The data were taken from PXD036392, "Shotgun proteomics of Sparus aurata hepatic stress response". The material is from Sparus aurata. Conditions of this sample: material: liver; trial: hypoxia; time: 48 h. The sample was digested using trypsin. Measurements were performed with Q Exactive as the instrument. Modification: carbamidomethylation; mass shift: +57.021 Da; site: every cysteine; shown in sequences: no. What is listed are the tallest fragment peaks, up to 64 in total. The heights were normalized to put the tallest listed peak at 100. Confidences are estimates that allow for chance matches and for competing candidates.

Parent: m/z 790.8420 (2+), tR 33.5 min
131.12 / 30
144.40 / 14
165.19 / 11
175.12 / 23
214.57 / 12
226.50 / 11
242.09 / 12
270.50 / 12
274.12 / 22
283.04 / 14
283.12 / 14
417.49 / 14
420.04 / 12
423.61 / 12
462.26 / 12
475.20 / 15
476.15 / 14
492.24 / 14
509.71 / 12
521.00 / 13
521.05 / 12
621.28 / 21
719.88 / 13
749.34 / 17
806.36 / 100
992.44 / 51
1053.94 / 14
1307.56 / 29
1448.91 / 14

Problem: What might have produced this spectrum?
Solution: ICNSNWGQEESTR
P(correct): 0.99

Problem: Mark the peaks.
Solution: 175.12 y1, 274.12 b2, 475.20 b4, 476.15 int(CNSN), 492.24 y4, 621.28 y5, 749.34 y6, 806.36 y7, 992.44 y8, 1307.56 y11

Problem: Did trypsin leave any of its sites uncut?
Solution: None were missed.

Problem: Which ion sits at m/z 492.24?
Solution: m/z 492.24 = y4; the last 4 residues (ESTR), charge 1+.

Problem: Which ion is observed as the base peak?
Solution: You are looking at y7 at m/z 806.36, which corresponds to the last 7 residues (GQEESTR), charge 1+.